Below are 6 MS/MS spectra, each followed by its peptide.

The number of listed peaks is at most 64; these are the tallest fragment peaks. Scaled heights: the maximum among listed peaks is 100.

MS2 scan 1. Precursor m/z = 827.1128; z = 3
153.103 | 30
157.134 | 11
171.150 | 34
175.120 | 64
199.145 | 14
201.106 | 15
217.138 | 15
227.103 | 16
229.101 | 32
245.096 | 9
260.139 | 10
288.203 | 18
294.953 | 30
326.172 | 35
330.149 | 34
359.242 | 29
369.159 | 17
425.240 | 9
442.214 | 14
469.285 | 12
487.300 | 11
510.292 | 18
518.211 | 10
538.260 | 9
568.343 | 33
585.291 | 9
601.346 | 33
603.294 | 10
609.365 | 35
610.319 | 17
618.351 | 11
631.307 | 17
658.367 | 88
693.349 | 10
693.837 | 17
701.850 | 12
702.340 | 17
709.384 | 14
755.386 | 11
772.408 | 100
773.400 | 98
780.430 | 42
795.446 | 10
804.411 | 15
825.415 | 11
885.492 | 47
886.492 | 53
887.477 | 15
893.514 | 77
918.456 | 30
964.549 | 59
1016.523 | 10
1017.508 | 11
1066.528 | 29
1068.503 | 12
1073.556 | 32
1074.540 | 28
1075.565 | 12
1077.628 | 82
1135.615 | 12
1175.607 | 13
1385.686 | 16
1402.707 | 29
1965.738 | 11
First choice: IAPEVVGQVAIPMTGMINGNQAIR (firm, 99%)
Fragment annotation: 157.134: a2, 171.150: int(VV-CO), 175.120: y1, 199.145: int(VV), 201.106: int(PM-CO), 227.103: int(PE), 229.101: int(PM), 288.203: y2, 326.172: int(PEV), 330.149: int(PMT), 359.242: y3, 425.240: int(PEVV), 487.300: y4, 510.292: b5, 518.211: int(PMTGM), 601.346: y5, 609.365: b6, 610.319: int(PEVVGQ), 658.367: y6, 693.349: y13-NH3 2+, 701.850: y13 2+, 755.386: y7-NH3, 772.408: y7, 885.492: y8, 886.492: y8 iso1, 893.514: b9, 964.549: b10, 1016.523: y9, 1073.556: y10, 1077.628: b11, 1385.686: y13-NH3, 1402.707: y13

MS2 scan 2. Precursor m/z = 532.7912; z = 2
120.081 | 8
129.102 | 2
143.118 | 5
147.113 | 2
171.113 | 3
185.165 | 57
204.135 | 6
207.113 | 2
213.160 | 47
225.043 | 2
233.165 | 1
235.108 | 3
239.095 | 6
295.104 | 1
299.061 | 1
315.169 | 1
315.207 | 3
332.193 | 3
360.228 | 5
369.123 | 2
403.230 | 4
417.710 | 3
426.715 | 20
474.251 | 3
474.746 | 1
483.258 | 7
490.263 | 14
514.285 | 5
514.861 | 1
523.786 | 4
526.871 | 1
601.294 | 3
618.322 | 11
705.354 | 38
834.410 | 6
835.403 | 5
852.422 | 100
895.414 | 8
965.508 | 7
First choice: VLFSQSAQGK (firm, 99%)
Fragment annotation: 120.081: F immonium, 129.102: y1-H2O, 147.113: y1, 185.165: a2, 204.135: y2, 207.113: int(FS-CO), 213.160: b2, 235.108: int(FS), 315.169: y3-NH3, 332.193: y3, 360.228: b3, 403.230: y4, 417.710: y8-H2O 2+, 426.715: y8 2+, 474.251: y9-H2O 2+, 474.746: y9-NH3 2+, 483.258: y9 2+, 490.263: y5, 523.786: precursor-H2O 2+, 601.294: y6-NH3, 618.322: y6, 705.354: y7, 834.410: y8-H2O, 835.403: y8-NH3, 852.422: y8, 965.508: y9

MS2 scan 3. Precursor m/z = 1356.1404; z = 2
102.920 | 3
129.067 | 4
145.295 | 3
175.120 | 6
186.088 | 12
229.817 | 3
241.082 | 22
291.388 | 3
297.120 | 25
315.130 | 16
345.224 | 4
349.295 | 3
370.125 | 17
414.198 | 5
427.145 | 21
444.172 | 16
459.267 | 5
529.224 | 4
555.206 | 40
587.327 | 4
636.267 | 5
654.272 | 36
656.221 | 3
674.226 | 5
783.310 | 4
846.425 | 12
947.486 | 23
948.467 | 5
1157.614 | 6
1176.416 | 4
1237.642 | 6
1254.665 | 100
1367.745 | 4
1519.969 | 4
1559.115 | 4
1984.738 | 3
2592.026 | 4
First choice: QEEGQVEGQDEDIPPITC[Carbamidomethyl]VQNGLR (good, 90%)
Fragment annotation: 175.120: y1, 186.088: int(GQ), 241.082: b2-NH3, 297.120: int(EGQ-H2O), 315.130: int(EGQ), 345.224: y3, 370.125: b3-NH3, 414.198: int(EGQV), 427.145: b4-NH3, 444.172: b4, 459.267: y4, 555.206: b5-NH3, 587.327: y5, 654.272: b6-NH3, 783.310: b7-NH3, 846.425: y7, 1157.614: y10, 1237.642: y11-NH3, 1254.665: y11, 1367.745: y12

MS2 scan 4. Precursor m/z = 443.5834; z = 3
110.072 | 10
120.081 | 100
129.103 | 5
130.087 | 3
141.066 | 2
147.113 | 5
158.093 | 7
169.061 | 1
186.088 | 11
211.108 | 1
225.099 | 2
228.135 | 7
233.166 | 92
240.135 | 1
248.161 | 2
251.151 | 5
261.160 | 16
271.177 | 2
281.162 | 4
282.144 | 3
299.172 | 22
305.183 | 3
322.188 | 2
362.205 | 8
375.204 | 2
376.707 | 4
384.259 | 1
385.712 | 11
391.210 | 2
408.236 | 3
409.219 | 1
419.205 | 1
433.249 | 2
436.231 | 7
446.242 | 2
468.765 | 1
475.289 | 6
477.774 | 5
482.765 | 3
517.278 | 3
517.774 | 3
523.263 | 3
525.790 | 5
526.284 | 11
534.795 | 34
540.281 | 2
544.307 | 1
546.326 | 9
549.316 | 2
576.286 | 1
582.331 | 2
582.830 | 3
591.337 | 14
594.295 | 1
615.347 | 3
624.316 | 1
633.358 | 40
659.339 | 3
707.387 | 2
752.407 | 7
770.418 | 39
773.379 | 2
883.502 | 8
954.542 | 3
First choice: FLNALHSALGGTK (firm, 99%)
Fragment annotation: 110.072: H immonium, 120.081: F immonium, 129.103: y1-H2O, 130.087: y1-NH3, 147.113: y1, 158.093: int(NA-CO), 186.088: int(NA), 225.099: int(HS), 228.135: int(LN), 233.166: a2, 248.161: y2, 251.151: int(LH), 261.160: b2, 299.172: int(LNA), 305.183: y3, 322.188: int(ALH), 362.205: y4, 375.204: b3, 376.707: y8-H2O 2+, 385.712: y8 2+, 409.219: int(ALHS), 433.249: y9-H2O 2+, 436.231: int(NALH), 446.242: b4, 468.765: y10-H2O 2+, 475.289: y5, 477.774: y10 2+, 525.790: y11-H2O 2+, 526.284: y11-NH3 2+, 534.795: y11 2+, 546.326: y6, 582.331: y12-H2O 2+, 582.830: y12-NH3 2+, 591.337: y12 2+, 615.347: y7-H2O, 633.358: y7, 752.407: y8-H2O, 770.418: y8, 883.502: y9, 954.542: y10

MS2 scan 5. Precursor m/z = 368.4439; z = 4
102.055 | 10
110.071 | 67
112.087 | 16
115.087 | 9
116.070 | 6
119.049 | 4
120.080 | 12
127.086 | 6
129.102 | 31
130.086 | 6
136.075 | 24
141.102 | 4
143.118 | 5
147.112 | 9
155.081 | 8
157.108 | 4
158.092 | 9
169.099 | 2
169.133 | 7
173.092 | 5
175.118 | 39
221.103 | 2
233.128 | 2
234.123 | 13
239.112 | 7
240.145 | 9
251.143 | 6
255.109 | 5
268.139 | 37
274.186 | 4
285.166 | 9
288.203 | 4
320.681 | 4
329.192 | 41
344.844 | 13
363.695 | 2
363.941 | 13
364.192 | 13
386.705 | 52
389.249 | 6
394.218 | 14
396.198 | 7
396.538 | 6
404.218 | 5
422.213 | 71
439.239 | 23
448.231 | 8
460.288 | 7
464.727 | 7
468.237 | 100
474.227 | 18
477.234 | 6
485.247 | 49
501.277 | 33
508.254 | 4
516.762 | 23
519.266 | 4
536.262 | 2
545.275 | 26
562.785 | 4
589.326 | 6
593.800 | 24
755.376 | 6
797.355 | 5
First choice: QRPGPYDRPGTAR (firm, 99%)
Fragment annotation: 112.087: R-NH3 immonium, 127.086: int(PG-CO), 136.075: Y immonium, 155.081: int(PG), 157.108: y1-H2O, 158.092: y1-NH3, 173.092: int(TA), 175.118: y1, 251.143: y5 2+, 268.139: b2-NH3, 285.166: b2, 320.681: y6-NH3 2+, 329.192: y6 2+, 344.844: y9 3+, 363.941: precursor-H2O 4+, 364.192: precursor-H2O 4+ iso1, 386.705: y7 2+, 396.198: y11 3+, 422.213: b4-NH3, 439.239: b4, 448.231: y12 3+, 468.237: y8 2+, 477.234: b8-NH3 2+, 501.277: y5, 508.254: y9-NH3 2+, 516.762: y9 2+, 519.266: b5-NH3, 545.275: y10 2+, 562.785: b10 2+, 593.800: y11 2+, 755.376: y7-NH3, 797.355: b7-NH3

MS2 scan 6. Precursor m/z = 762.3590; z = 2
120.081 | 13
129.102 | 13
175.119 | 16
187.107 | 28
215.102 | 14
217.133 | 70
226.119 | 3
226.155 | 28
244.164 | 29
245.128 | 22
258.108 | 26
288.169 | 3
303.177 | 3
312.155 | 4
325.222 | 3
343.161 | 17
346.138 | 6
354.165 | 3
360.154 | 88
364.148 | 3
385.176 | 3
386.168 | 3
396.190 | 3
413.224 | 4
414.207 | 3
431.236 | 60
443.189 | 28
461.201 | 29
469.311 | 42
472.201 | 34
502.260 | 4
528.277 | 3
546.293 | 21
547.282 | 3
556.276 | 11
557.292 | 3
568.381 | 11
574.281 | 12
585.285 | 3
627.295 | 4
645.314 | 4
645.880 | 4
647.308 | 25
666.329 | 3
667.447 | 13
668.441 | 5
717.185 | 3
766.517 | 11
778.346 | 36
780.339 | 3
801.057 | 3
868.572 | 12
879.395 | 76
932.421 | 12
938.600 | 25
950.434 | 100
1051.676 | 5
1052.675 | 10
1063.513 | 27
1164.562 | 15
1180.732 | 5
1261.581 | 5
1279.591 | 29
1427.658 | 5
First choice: PFDTLATMTDQQR (firm, 99%)
Fragment annotation: 120.081: F immonium, 175.119: y1, 217.133: a2, 245.128: b2, 303.177: y2, 346.138: int(FDT-H2O), 360.154: b3, 364.148: int(FDT), 413.224: y3-H2O, 414.207: y3-NH3, 431.236: y3, 443.189: b4-H2O, 461.201: b4, 546.293: a5, 556.276: b5-H2O, 574.281: b5, 645.314: b6, 647.308: y5, 778.346: y6, 879.395: y7, 932.421: y8-H2O, 950.434: y8, 1063.513: y9, 1164.562: y10, 1261.581: y11-H2O, 1279.591: y11

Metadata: The sample was prepared from Homo sapiens. For these spectra the fragmentation method was HCD.